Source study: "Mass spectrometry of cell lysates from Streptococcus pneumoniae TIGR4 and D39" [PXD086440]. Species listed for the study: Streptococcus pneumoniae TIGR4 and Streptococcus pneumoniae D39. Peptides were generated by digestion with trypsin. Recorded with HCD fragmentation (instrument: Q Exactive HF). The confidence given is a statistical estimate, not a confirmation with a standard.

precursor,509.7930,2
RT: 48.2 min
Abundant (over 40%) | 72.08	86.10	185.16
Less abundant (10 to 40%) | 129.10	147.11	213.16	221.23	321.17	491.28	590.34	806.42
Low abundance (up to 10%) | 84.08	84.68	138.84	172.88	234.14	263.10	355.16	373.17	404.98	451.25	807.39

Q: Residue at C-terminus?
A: K, that is, lysine.

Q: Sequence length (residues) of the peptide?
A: Residues: 10.

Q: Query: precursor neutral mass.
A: 1017.571 Da, the result of (m/z minus 1.00728) times 2.

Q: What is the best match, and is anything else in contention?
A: VISEVGLSSK
Estimated probability: 99%
Close rivals: none found

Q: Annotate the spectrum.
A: 147.11 is y1, 234.14 is y2, 321.17 is y3, 491.28 is y5, 590.34 is y6, 806.42 is y8, 213.16 is b2, 129.10 is y1-H2O, 451.25 is y9-H2O²⁺, 185.16 is a2, 72.08 is imm V, 84.08 is imm K-NH3, 86.10 is imm L/I

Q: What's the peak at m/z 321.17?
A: m/z 321.17 represents y3, namely the last 3 residues (SSK), charge 1+.

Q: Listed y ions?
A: y1, y2, y3, y5, y6 and y8.